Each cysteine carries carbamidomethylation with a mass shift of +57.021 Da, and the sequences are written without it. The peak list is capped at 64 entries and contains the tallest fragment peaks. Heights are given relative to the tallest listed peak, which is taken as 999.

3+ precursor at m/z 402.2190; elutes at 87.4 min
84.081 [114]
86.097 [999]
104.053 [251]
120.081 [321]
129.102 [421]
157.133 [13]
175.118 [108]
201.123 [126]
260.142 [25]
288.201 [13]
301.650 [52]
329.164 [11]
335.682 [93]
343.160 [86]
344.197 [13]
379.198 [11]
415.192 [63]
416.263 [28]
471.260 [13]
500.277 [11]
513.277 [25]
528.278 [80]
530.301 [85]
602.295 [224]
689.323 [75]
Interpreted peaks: {"y1": 175.12, "y2": 288.20, "y3": 416.26, "y4": 530.30, "b3": 415.19, "b4": 528.28, "y4-17": 513.28, "Imm-L/I": 86.10, "Imm-F": 120.08}
Peptide call: EREIFNQIR, toss-up; else EREIFNQLR, toss-up
I/L variants: identical fragment masses.
Precursor neutral mass: 1203.635 Da

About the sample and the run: The sample was obtained from Pseudomonas putida KT2440. Experimental condition: strain: PaW85 (KT2440 isogenic); material: whole cells; genotype: truA deletion; medium: M9 glucose + casamino acids; time: mid-log phase. enzyme=trypsin. The instrument was LTQ Orbitrap XL.